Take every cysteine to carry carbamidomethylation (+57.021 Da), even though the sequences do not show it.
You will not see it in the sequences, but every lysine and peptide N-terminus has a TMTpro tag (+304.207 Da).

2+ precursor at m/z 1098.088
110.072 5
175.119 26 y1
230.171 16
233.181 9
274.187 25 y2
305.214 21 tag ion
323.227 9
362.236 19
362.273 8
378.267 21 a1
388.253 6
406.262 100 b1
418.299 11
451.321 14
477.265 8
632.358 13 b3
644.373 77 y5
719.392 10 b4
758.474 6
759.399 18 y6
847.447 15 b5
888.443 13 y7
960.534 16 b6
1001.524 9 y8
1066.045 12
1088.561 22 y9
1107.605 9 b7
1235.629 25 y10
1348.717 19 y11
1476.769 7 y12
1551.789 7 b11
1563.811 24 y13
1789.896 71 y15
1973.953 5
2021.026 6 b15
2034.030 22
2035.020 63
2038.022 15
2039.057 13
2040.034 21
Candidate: TPESQLFSIEDIQEVR
Reliability: 0.90
Not ruled out: none
PTMs: only the fixed ones; Monoisotopic mass: 2194.1442 Da; Backbone bonds with an ion: 12 of 15; Observed mass: 2194.161 Da; Stretches of unproven order: P2-E3, I12-E14

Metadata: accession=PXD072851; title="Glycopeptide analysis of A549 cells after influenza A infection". Conditions of this sample: organism: Homo sapiens; influenza A virus; strain: A549; material: cells; fraction: F13. The digestion used trypsin. Ions fragmented via HCD.